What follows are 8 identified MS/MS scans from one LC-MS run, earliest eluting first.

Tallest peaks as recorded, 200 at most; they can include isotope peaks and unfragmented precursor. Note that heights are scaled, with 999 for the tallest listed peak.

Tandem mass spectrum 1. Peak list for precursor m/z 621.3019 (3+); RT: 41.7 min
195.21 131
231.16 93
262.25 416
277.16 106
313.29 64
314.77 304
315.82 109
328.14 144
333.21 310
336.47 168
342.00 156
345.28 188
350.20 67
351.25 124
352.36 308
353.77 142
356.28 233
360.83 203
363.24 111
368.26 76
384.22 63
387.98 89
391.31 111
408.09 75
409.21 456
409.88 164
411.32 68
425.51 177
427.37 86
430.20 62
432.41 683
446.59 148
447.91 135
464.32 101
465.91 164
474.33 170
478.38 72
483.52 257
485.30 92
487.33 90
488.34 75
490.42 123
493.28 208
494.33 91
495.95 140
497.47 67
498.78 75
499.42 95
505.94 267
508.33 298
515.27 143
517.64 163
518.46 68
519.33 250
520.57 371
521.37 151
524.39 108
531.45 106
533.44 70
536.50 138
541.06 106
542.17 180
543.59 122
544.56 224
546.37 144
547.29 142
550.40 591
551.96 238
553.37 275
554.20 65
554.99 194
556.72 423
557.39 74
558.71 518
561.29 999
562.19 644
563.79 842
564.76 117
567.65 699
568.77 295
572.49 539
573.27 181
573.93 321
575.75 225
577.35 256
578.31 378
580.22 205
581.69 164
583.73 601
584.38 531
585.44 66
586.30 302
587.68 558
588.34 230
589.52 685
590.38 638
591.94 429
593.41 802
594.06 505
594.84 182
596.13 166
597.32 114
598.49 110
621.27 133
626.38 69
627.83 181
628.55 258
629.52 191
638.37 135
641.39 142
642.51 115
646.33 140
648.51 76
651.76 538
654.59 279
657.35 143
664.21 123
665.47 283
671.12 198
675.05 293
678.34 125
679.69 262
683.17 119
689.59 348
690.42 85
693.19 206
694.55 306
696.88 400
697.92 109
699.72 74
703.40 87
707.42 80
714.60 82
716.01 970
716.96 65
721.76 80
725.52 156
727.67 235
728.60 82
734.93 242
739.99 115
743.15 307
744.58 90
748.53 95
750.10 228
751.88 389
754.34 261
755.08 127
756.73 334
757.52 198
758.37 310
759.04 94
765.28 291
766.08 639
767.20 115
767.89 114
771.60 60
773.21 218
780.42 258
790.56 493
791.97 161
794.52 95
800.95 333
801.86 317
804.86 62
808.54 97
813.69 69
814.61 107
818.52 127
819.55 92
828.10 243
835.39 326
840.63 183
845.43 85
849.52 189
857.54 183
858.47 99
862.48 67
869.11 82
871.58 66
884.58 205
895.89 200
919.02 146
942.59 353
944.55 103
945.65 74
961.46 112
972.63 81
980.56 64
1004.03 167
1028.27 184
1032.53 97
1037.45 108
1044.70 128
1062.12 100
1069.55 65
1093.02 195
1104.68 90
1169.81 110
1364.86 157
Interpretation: ATVRLSEDDDAQEVASR - 0.99
Fragment matches: 262.25 y2; 333.21 y3; 432.41 y4; 561.29 y5; 689.59 y6; 495.95 y9++; 553.37 y10++; 845.43 y15++; 628.55 b6; 314.77 b6++; 551.96 b10++; 587.68 b11++; 651.76 b12++; 716.01 b13++; 800.95 b15++; 411.32 b4-NH3; 690.42 y6 13C

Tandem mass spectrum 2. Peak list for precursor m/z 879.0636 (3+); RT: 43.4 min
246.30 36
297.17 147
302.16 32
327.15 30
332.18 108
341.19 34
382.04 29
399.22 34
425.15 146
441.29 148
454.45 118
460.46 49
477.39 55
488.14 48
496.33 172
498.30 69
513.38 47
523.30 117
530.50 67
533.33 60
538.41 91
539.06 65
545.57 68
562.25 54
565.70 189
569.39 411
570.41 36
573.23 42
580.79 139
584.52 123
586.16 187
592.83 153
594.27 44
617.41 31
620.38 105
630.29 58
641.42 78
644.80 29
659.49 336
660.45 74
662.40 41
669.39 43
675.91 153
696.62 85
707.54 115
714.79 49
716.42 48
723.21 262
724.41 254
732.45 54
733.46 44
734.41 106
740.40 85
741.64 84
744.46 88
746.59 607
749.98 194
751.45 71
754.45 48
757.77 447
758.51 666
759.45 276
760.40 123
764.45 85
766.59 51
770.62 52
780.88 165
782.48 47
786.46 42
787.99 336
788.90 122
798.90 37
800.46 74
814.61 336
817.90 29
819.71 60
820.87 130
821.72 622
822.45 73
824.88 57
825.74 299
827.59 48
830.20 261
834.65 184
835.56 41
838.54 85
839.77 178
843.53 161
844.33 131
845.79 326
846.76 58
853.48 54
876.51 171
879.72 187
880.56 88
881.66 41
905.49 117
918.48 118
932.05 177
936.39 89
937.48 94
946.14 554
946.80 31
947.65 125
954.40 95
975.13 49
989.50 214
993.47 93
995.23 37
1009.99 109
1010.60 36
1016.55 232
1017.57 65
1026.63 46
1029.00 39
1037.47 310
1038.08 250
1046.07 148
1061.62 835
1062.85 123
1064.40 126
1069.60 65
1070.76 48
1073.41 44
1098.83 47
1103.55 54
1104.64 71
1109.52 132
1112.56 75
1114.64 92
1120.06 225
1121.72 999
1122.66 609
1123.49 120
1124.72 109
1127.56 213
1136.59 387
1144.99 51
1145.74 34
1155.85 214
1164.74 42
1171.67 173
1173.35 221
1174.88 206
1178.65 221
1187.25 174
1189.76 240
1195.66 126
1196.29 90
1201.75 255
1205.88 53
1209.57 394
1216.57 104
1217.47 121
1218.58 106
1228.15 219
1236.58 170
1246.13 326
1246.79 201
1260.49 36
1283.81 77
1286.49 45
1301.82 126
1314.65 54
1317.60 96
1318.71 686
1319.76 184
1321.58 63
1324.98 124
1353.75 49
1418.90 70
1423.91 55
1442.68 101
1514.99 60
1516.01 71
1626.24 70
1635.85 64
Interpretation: IHDPDGDADGQPVEQDAESGGPTTVK - 0.99
Fragment matches: 246.30 y2; 545.57 y5; 659.49 y7; 746.59 y8; 1061.62 y11; 1189.76 y12; 1318.71 y13; 757.77 y15++; 936.39 b9; 993.47 b10; 1121.72 b11; 1317.60 b13; 787.99 b15++; 845.79 b16++; 1046.07 b21++; 1195.66 b24++; 584.52 y6-H2O; 641.42 y7-H2O; 1171.67 y12-H2O; 617.41 b6-H2O; 732.45 b7-H2O; 918.48 b9-H2O; 1103.55 b11-H2O; 821.72 y16++ or b8; 660.45 y7 13C; 1122.66 b11 13C; 1319.76 y13 13C

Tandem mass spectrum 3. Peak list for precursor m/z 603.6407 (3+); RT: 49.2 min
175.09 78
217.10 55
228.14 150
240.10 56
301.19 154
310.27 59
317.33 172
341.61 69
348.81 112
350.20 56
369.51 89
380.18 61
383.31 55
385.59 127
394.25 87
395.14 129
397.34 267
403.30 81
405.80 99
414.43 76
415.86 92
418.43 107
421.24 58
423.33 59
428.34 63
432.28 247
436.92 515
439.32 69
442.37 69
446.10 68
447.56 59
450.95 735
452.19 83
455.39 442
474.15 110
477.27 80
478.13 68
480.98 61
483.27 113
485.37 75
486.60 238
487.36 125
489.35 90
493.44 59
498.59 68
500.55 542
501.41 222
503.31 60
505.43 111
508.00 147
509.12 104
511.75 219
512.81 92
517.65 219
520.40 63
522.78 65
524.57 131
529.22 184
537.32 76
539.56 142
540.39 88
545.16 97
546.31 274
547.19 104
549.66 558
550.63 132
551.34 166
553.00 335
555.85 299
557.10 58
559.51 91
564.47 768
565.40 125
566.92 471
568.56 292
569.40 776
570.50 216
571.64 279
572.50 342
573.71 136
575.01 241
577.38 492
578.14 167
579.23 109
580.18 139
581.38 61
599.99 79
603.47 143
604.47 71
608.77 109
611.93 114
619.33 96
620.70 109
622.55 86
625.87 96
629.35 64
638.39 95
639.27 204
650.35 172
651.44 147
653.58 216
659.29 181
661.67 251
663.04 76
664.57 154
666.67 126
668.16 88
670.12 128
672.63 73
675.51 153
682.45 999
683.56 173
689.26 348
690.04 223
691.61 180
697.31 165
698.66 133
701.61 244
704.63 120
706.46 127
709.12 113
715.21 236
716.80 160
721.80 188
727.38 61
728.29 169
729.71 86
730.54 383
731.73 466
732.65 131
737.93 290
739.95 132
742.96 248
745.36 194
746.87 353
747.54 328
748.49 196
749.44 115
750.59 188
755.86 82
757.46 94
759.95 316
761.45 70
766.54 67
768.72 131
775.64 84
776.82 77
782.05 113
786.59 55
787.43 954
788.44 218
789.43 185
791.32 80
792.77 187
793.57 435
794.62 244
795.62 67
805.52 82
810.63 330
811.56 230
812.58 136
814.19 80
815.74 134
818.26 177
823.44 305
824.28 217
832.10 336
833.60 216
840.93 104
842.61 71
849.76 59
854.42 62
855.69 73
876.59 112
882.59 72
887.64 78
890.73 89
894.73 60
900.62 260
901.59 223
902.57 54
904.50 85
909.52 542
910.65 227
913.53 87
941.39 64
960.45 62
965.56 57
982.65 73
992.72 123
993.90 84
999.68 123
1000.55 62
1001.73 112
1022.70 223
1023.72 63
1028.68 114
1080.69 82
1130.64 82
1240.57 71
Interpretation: YGEHYHIVQLHDGIK - 0.99
Fragment matches: 317.33 y3; 432.28 y4; 569.40 y5; 682.45 y6; 810.63 y7; 405.80 y7++; 909.52 y8; 455.39 y8++; 1022.70 y9; 730.54 y12++; 823.44 y14++; 549.66 y14+++; 350.20 b3; 650.35 b5; 787.43 b6; 450.95 b7++; 500.55 b8++; 564.47 b9++; 689.26 b11++; 746.87 b12++; 775.64 b13++; 832.10 b14++; 551.34 y5-H2O; 570.50 y5 13C; 683.56 y6 13C; 788.44 b6 13C; 910.65 y8 13C; 1023.72 y9 13C

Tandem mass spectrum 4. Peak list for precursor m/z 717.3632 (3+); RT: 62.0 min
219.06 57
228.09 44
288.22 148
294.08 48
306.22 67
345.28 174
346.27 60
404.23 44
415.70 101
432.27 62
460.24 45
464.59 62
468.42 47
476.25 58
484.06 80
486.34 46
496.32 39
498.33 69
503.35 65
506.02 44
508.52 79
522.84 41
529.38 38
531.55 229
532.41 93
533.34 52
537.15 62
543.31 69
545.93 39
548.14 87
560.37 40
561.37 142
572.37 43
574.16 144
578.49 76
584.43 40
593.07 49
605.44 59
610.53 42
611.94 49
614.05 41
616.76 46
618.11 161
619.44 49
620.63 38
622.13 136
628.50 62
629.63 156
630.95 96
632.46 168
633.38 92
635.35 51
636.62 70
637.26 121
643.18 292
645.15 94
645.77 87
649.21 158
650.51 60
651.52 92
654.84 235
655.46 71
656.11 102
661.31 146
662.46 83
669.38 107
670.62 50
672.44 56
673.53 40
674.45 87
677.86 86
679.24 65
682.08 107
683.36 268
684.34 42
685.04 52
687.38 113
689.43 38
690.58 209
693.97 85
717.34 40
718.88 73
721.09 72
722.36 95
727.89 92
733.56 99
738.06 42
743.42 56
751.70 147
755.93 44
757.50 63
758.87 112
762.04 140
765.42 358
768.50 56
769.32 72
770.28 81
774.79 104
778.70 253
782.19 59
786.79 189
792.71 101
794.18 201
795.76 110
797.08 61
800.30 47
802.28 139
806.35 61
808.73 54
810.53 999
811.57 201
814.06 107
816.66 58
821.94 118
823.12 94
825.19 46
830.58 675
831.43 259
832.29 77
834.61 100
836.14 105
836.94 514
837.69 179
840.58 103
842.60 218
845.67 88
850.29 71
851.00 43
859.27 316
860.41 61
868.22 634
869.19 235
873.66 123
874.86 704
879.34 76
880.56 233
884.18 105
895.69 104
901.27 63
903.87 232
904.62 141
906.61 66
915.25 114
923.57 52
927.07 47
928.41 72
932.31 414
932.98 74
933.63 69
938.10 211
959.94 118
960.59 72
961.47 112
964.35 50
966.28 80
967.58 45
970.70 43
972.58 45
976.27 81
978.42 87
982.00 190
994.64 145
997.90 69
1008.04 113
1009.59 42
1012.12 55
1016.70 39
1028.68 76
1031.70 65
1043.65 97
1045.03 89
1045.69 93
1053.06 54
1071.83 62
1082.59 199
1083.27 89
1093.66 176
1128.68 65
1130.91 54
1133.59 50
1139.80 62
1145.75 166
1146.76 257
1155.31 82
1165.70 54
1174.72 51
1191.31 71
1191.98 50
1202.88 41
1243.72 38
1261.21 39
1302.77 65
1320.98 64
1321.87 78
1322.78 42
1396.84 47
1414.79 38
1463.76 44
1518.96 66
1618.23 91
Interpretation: TSVKDFRVEEEPTATDLGR - 0.99
Fragment matches: 345.28 y3; 460.24 y4; 561.37 y5; 632.46 y6; 733.56 y7; 830.58 y8; 810.53 y14++; 868.22 y15++; 932.31 y16++; 982.00 y17++; 288.22 b3; 834.61 b7; 933.63 b8; 795.76 b14++; 959.94 b17++; 836.94 b15-H2O++; 661.31 b6-NH3 or b11++; 633.38 y6 13C; 831.43 y8 13C

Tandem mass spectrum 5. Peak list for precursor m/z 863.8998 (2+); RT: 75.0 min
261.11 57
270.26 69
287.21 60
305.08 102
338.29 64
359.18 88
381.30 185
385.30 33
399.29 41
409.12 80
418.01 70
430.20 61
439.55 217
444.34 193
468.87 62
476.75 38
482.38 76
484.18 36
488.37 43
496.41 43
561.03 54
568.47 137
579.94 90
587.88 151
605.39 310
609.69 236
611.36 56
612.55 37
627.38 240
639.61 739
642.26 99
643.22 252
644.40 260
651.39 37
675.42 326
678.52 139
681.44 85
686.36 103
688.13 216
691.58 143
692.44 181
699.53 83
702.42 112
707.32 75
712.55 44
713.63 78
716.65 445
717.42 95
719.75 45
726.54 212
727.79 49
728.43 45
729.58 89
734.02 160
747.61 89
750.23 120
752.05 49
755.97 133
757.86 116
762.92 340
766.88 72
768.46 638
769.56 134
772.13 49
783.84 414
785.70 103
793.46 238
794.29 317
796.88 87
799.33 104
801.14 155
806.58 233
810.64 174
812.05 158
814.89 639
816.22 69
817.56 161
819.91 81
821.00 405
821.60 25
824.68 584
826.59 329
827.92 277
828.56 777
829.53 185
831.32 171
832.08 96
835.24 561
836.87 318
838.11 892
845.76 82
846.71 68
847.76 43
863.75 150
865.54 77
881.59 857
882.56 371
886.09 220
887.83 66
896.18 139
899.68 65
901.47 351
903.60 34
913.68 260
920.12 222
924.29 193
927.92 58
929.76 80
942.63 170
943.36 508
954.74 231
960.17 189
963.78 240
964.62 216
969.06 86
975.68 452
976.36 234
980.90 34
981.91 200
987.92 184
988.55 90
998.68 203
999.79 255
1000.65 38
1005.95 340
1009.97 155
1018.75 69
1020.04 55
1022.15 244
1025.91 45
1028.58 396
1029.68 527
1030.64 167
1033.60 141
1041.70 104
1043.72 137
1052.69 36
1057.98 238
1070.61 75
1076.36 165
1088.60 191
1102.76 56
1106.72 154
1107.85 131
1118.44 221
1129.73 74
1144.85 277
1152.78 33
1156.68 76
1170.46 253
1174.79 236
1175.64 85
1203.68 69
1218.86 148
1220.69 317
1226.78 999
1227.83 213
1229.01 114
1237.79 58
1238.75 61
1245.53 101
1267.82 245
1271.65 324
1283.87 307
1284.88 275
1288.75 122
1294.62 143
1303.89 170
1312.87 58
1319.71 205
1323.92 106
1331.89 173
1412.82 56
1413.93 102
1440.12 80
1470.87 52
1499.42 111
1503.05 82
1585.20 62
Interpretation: AADGEGPTFIEAETYR - 0.99
Fragment matches: 338.29 y2; 568.47 y4; 639.61 y5; 768.46 y6; 881.59 y7; 1028.58 y8; 1129.73 y9; 1226.78 y10; 1283.87 y11; 1412.82 y12; 828.56 y15++; 444.34 b5; 1088.60 b11; 1288.75 b13; 681.44 b8-H2O; 1070.61 b11-H2O; 287.21 a4; 769.56 y6 13C; 882.56 y7 13C; 1227.83 y10 13C; 1284.88 y11 13C

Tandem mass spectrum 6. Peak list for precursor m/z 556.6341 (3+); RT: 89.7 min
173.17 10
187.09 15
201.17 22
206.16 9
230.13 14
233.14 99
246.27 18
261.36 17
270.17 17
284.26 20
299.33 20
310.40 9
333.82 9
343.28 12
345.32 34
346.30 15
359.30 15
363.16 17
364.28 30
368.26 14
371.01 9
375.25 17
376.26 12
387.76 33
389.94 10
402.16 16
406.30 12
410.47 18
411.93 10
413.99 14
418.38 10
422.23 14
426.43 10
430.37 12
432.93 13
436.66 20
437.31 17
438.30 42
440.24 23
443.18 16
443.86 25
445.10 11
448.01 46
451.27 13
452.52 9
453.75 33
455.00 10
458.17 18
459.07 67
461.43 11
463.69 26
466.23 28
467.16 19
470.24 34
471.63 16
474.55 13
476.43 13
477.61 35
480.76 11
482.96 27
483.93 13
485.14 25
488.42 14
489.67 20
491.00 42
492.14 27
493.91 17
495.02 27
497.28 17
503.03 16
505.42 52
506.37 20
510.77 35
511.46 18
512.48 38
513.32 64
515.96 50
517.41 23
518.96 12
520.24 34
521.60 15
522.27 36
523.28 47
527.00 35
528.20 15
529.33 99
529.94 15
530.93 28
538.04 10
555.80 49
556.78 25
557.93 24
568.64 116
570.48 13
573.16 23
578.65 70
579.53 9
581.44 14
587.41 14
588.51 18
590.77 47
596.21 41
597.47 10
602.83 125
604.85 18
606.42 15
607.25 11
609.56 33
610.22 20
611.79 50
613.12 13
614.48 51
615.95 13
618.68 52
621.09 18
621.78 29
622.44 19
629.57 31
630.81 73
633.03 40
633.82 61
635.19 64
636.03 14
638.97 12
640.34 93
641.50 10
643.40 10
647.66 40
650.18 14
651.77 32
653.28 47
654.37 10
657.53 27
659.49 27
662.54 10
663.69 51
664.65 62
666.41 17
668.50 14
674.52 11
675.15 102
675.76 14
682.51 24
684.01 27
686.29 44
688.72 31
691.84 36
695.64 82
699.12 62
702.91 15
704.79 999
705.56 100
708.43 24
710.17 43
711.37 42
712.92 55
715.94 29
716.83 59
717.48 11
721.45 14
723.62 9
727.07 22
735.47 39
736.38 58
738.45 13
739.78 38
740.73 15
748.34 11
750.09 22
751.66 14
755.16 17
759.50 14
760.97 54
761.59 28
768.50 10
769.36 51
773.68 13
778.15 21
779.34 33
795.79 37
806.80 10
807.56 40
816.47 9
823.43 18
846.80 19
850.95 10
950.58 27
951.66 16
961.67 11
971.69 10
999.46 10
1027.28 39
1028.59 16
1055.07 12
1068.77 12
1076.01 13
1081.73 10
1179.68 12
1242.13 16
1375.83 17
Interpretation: FLEVVEEYGVEKVK - 0.99
Fragment matches: 659.49 y6; 640.34 y11++; 704.79 y12++; 695.64 y12-H2O++; 233.14 a2

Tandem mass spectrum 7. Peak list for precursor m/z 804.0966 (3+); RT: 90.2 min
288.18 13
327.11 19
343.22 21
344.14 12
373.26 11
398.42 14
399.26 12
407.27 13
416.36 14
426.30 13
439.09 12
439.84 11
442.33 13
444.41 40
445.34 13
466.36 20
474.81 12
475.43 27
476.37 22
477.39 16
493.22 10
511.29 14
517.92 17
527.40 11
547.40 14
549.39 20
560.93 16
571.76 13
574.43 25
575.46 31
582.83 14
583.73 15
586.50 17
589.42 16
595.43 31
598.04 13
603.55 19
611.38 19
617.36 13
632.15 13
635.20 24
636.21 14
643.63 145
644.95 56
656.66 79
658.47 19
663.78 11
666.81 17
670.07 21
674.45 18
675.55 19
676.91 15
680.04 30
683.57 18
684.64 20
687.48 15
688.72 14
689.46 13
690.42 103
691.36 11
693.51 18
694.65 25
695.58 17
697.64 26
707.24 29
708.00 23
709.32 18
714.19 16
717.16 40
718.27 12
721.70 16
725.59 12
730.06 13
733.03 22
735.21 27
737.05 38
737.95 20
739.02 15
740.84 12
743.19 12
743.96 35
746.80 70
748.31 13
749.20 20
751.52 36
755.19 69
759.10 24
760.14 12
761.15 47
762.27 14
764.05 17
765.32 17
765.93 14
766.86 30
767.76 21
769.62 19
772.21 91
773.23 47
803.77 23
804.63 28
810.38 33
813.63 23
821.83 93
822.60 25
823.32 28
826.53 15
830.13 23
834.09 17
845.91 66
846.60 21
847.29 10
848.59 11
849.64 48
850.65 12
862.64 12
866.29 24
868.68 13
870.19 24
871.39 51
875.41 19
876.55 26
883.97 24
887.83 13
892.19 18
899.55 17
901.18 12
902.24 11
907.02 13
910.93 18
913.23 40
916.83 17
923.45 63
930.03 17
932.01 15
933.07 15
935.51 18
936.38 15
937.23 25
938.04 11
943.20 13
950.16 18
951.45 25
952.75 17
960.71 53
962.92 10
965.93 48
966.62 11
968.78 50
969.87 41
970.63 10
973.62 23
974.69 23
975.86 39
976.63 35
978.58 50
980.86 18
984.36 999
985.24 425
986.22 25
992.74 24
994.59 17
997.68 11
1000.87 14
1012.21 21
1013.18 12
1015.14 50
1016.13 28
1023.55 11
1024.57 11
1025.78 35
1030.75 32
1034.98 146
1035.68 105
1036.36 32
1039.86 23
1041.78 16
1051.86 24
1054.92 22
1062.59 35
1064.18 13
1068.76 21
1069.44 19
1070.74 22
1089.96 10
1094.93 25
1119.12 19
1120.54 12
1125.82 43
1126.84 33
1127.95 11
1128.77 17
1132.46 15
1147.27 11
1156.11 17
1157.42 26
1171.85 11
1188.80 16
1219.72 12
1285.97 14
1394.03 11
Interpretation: VGWTPEVVRTPPIESSTVSNVR - 0.99
Fragment matches: 475.43 y4; 574.43 y5; 849.64 y8; 978.58 y9; 643.63 y12++; 772.21 y14++; 821.83 y15++; 984.36 y18++; 1034.98 y19++; 690.42 y19+++; 343.22 b3; 444.41 b4; 1125.82 b10; 445.34 b4 13C; 850.65 y8 13C; 1126.84 b10 13C

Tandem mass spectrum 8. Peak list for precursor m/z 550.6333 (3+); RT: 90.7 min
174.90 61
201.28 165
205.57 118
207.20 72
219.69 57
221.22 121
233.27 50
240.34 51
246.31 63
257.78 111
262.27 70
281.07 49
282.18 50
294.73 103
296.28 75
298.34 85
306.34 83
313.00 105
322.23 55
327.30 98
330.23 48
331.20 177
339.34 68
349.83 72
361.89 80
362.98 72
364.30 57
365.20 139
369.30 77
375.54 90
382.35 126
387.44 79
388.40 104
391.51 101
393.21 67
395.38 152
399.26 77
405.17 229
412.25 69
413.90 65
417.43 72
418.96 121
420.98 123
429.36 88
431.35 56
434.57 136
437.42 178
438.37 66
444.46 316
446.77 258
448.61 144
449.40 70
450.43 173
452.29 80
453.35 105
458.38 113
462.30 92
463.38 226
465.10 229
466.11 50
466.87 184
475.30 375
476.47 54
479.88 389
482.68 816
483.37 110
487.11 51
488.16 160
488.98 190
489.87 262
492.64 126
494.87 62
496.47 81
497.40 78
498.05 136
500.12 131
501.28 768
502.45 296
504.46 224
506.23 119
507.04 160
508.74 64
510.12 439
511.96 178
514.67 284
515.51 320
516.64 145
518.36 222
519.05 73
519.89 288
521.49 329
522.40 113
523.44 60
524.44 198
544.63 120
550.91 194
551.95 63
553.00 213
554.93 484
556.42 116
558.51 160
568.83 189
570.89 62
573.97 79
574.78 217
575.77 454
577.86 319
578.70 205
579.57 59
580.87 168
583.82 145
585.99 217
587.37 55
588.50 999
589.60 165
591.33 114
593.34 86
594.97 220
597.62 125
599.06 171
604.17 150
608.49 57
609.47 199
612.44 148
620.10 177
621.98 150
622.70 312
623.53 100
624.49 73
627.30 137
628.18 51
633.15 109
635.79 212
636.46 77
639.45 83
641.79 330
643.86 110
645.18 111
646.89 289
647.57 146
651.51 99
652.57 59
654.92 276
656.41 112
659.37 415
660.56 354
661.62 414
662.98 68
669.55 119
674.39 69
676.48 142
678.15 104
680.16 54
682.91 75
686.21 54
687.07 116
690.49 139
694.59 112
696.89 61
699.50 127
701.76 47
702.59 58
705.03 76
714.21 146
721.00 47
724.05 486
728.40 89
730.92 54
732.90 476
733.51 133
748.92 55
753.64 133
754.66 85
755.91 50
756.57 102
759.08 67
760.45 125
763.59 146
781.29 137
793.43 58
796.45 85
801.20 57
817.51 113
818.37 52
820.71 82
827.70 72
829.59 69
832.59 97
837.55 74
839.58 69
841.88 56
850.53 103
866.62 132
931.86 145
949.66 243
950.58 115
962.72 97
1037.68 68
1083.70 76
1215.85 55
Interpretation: DAGYDKISVISGIGVR - 0.99
Fragment matches: 331.20 y3; 588.50 y6; 622.70 y12++; 732.90 y14++; 763.59 b7; 850.53 b8; 949.66 b9; 475.30 b9++; 575.77 b11++; 604.17 b12++; 444.46 y4 or y9++; 501.28 y5 or y10++; 589.60 y6 13C; 950.58 b9 13C

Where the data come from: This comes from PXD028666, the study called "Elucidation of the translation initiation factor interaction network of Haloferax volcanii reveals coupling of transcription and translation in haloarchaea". The analysed material came from Haloferax volcanii. Experimental condition: material: cytoplasmic extract, nickel affinity eluate; extract: His6-tag co-affinity isolation, tryptic digest. The digest was prepared with trypsin. Tandem mass spectra were obtained on LTQ Orbitrap Velos by means of CID fragmentation. Fragment tolerance: 0.5 m/z.